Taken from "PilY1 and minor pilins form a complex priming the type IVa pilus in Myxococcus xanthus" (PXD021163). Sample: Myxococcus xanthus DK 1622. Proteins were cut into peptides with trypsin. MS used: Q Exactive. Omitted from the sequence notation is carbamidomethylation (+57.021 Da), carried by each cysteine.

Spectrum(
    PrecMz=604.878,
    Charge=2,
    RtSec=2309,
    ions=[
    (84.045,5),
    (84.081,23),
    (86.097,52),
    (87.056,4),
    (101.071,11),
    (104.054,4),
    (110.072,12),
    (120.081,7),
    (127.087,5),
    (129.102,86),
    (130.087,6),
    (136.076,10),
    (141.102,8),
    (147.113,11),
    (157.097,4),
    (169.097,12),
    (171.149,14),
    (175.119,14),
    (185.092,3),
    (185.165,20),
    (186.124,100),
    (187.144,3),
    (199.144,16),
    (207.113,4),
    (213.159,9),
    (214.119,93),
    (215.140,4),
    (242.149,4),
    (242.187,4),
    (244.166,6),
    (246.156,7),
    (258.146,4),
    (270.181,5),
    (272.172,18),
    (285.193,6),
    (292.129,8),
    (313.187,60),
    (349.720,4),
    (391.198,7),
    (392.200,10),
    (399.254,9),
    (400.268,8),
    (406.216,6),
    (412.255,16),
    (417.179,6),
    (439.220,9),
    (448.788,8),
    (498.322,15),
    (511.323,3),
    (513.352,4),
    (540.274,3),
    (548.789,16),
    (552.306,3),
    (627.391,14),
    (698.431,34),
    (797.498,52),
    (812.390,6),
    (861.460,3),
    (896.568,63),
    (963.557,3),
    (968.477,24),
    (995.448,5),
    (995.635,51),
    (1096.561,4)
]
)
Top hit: NVVVVANLKPR (prob. 99%)
Chemical formula: C54H97N17O14 | Monoisotopic mass: 1207.7401 Da | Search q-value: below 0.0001 | Residues the ladder does not order: N1-V2
Ion assignments: 84.081: K-NH3 immonium, 86.097: L/I immonium, 87.056: a1, 171.149: internal-VV-CO, 175.119: y1, 186.124: a2, 199.144: internal-VV, 214.119: b2, 270.181: internal-VVA, 272.172: y2, 285.193: a3, 313.187: b3, 349.720: y6(2+), 399.254: y7(2+), 400.268: y3, 412.255: b4, 448.788: y8(2+), 498.322: y9(2+), 511.323: b5, 513.352: y4, 627.391: y5, 698.431: y6, 797.498: y7, 896.568: y8, 995.635: y9
Further peaks fit a co-eluting peptide: IKGVMEIYEK/2 at m/z 605.33, with 147.113: y1, 242.187: b2, 439.220: y3, 552.306: y4, 812.390: y6, 968.477: y8